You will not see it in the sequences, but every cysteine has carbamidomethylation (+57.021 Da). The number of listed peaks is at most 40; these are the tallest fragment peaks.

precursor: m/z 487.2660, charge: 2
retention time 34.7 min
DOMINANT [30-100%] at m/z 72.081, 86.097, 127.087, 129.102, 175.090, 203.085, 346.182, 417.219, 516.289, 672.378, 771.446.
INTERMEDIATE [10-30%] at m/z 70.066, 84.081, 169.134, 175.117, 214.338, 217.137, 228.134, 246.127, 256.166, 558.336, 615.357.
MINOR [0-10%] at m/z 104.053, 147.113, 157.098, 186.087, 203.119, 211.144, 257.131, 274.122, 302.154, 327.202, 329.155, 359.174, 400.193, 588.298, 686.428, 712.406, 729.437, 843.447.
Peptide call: AMVGVVAGGGR (almost certain)
Modifications: none | Elemental formula: C40H72N14O12S | Calculated monoisotopic mass: 972.5175 Da | Matched intensity: 71% | Bonds covered: 7 of 10 | Species: Dreissena polymorpha | Neutral mass: 972.517 Da
Ions assigned: 672.378 y8 | 516.289 y6 | 175.090 a2 | 203.085 b2 | 72.081 imm(V) | 417.219 y5 | 771.446 y9 | 129.102 internal VG-CO | 346.182 y4 | 175.117 y1 | 256.166 internal VGV | 615.357 y7 | 228.134 internal VAG | 359.174 b4 | 157.098 internal VG | 186.087 internal AGG | 104.053 imm(M) | 327.202 internal GVVA | 400.193 y5-NH3 | 329.155 y4-NH3 | 302.154 b3

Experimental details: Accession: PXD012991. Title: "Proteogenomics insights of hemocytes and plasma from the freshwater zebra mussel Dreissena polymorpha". Material from Dreissena polymorpha was analysed. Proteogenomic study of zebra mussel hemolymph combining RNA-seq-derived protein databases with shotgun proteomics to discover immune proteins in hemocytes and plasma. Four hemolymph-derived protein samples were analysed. Peptides were produced with trypsin as the protease. MS instrument: Q Exactive.